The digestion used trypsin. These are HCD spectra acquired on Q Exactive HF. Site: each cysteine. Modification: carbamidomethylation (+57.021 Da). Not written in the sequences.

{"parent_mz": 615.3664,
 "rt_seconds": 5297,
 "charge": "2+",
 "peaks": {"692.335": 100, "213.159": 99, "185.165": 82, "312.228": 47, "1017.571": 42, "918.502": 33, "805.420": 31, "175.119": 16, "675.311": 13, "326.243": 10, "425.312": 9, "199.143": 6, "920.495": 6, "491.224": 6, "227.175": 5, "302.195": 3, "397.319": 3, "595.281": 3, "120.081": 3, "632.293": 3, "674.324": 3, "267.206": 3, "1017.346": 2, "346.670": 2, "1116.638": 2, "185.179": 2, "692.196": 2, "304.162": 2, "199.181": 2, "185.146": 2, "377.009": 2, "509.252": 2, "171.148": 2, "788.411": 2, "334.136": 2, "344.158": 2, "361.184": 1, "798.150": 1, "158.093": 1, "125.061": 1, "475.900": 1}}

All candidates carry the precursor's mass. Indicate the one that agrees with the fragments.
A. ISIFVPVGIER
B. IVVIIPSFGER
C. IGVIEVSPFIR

IVVIIPSFGER (B).

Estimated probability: 99%
Peak annotations: y6 = 692.34; b2 = 213.16; a2 = 185.17; b3 = 312.23; y9 = 1017.57; y8 = 918.50; y7 = 805.42; y1 = 175.12; y6-17 = 675.31; int(VII) = 326.24; b4 = 425.31; int(VV) = 199.14; y4-17 = 491.22; int(II) = 227.18; a4 = 397.32; y5 = 595.28; imm(F) = 120.08; y6-18 = 674.32; y6^2+ = 346.67; y10 = 1116.64; y2 = 304.16; int(II-28) = 199.18; int(VV-28) = 171.15; y3-17 = 344.16; y3 = 361.18; y1-17 = 158.09